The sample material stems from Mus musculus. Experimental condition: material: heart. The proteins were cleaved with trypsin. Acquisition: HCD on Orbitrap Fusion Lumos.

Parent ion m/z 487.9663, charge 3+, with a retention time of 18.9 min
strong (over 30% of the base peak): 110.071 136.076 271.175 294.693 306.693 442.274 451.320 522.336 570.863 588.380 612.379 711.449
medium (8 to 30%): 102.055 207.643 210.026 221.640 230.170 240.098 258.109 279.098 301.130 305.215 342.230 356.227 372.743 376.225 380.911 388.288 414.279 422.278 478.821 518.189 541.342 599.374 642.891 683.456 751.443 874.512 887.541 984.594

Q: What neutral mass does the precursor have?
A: The value is 1460.877 Da, the product of (m/z − 1.00728) and 3.

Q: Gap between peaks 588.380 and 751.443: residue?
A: Taking the difference yields 163.063, in agreement with tyrosine (Y), residue mass 163.063.

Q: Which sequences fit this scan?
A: [TMTpro]-HVAVYHK[TMTpro]
Match probability: 99%

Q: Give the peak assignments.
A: b1 = 442.274, y1 = 451.320, b3²⁺ = 306.693, Y immonium = 136.076, y2²⁺ = 294.693, b3 = 612.379, y2 = 588.380, b2²⁺ = 271.175, H immonium = 110.071, b4 = 711.449, b2 = 541.342, y3 = 751.443, cleaved tag = 305.215, b5 = 874.512, b1²⁺ = 221.640, a1 = 414.279, b4²⁺ = 356.227, y3²⁺ = 376.225, int(YH) = 301.130, a4 = 683.456

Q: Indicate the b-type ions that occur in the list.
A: b1, b2, b3, b4 and b5.

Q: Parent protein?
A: Carnitine O-palmitoyltransferase 1, muscle isoform (Cpt1b, Q924X2), residues 334 to 340.